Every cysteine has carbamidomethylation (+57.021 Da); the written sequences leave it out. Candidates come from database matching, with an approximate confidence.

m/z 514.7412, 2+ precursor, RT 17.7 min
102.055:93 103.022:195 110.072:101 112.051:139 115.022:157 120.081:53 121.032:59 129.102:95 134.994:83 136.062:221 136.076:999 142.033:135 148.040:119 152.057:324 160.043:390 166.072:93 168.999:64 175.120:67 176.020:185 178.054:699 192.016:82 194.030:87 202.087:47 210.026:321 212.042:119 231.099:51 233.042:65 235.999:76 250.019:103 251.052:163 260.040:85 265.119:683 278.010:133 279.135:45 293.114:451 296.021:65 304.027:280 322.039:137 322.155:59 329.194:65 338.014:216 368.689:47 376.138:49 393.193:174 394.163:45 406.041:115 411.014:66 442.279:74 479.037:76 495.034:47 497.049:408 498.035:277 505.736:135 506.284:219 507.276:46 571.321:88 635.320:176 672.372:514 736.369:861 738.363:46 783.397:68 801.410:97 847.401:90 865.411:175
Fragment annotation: 102.055 -> imm(E); 136.076 -> imm(Y); 175.120 -> y1; 265.119 -> a2; 293.114 -> b2; 322.155 -> y2; 329.194 -> y3-CH4SO; 368.689 -> y6++; 393.193 -> y3; 394.163 -> b3; 442.279 -> y4-CH4SO; 505.736 -> precursor-H2O++; 571.321 -> y5-CH4SO; 635.320 -> y5; 672.372 -> y6-CH4SO; 736.369 -> y6; 801.410 -> y7-CH4SO; 847.401 -> y7-H2O; 865.411 -> y7
Leading candidate: YETELAM[Oxidation]R [confident, 99%]
PTMs: oxidation on M7
Molecular formula: C43H69N11O16S
Explained intensity: 43%
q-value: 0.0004
Species: Homo sapiens
Neutral mass: 1027.468 Da
Residues whose order the peaks leave open: E4-L5

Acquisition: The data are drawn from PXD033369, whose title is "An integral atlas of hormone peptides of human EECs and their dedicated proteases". Organism of origin: Homo sapiens. Sample details: genotype: PCSK1 knockout. The proteins underwent trypsin digestion. Spectrometer: Orbitrap Exploris 480.